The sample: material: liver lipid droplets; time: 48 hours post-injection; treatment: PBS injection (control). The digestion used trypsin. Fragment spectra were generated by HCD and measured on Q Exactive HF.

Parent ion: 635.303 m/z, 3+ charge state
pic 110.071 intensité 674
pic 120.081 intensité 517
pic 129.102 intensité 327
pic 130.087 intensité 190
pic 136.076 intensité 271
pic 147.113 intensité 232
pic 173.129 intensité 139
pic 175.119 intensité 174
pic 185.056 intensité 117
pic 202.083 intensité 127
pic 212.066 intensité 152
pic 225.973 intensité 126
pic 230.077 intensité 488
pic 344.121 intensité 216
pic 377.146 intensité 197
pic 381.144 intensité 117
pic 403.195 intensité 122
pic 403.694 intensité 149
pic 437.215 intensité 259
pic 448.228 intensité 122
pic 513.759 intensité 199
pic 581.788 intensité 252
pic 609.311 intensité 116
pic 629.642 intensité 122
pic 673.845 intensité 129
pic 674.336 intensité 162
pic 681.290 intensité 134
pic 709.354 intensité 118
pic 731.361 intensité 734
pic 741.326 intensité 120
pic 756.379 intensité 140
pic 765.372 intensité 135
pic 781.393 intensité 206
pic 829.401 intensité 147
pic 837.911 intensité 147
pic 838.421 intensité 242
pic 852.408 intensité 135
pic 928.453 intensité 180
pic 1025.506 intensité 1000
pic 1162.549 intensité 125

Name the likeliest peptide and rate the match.
  DNNVDAIHPGYGFLSER, firm

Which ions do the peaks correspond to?
110.071  immonium H
120.081  immonium F
136.076  immonium Y
175.119  y1+
202.083  a2+
212.066  b2-H2O+
230.077  b2+
344.121  b3+
437.215  internal-DAIH
581.788  y10++
673.845  y12++
731.361  y13++
829.401  y15-NH3++
837.911  y15++
928.453  y8+
1025.506  y9+

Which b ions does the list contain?
b2 and b3.